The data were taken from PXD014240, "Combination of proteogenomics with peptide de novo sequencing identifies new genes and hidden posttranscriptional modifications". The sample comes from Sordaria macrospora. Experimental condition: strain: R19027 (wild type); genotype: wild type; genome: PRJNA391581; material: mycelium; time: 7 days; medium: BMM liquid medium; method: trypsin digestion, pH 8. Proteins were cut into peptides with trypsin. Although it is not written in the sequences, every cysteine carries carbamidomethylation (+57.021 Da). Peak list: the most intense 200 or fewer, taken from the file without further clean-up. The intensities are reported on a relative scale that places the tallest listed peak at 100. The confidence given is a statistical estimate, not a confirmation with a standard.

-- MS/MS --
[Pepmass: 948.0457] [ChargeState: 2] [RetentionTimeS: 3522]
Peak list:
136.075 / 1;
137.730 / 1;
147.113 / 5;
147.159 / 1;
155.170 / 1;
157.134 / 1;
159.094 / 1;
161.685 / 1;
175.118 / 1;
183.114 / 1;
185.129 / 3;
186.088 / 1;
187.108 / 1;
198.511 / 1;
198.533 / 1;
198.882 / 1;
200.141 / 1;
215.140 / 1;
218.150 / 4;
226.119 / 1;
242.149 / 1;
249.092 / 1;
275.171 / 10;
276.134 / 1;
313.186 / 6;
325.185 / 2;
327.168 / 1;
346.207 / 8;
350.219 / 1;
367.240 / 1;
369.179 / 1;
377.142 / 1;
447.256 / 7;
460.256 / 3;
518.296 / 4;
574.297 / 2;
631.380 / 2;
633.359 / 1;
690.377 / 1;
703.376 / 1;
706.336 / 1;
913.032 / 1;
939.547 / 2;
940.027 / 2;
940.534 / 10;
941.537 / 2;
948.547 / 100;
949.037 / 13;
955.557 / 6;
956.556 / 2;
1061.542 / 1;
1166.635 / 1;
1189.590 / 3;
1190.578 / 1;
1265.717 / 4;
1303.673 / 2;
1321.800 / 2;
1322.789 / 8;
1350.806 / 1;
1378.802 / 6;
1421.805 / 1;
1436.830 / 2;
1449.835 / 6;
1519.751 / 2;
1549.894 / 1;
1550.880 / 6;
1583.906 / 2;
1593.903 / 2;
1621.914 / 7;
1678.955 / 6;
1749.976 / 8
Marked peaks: y1 (147.11), a2 (157.13), b2 (185.13), y2-H2O (200.14), y2 (218.15), PQ internal (226.12), LQ internal (242.15), y3 (275.17), QF internal (276.13), b3 (313.19), NPL internal (325.19), y4 (346.21), y5 (447.26), b4 (460.26), y6 (518.30), b5 (574.30), y7 (631.38), prec-NH3^2 (939.55), b8 (940.53), b8 iso1 (941.54), y10 (955.56), y10 iso1 (956.56), y13 (1321.80), b14 (1549.89)
Best hit: ALQFNPLRPQVLATAGAK
Chance of being right: 0.99
PTMs: none
Elemental formula: C86H143N25O23
Explained intensity: 29%
Bonds covered: 12 of 17